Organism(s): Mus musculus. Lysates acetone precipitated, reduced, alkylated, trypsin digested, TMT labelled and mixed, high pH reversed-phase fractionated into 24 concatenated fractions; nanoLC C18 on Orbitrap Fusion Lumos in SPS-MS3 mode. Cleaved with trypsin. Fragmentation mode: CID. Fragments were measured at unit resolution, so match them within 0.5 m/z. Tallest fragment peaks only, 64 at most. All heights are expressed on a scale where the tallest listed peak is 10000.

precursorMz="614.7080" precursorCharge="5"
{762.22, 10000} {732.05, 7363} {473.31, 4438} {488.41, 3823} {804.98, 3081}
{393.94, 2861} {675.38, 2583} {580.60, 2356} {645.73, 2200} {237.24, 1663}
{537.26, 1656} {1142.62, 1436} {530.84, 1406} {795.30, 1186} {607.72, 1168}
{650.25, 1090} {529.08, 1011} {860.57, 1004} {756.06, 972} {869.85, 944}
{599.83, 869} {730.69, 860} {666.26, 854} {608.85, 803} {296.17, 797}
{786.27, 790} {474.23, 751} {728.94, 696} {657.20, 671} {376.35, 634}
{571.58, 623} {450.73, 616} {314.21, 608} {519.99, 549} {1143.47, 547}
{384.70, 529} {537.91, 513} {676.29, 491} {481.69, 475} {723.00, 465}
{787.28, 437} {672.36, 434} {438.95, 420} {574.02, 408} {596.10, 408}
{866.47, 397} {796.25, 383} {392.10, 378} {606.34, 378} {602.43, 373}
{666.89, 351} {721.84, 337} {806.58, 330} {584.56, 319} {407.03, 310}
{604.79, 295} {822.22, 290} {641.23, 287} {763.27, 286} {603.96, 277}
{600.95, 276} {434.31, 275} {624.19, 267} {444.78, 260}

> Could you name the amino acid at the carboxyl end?
K, lysine.

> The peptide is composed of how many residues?
21 residues in total.

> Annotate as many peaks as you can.
  237.24 y2++
  376.35 y1
  393.94 y5++
  473.31 y2
  474.23 y2 isotope
  529.08 y8++
  602.43 y3
  666.26 y10++
  672.36 y4-NH3
  675.38 b8++
  730.69 y11++
  732.05 b9++
  795.30 y12-H2O++
  869.85 b11++
  1142.62 b16++

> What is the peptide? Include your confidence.
* [TMT6plex]-DSAQK[TMT6plex]DDMIFEDC[Carbamidomethyl]GNVPSEPK[TMT6plex], 99%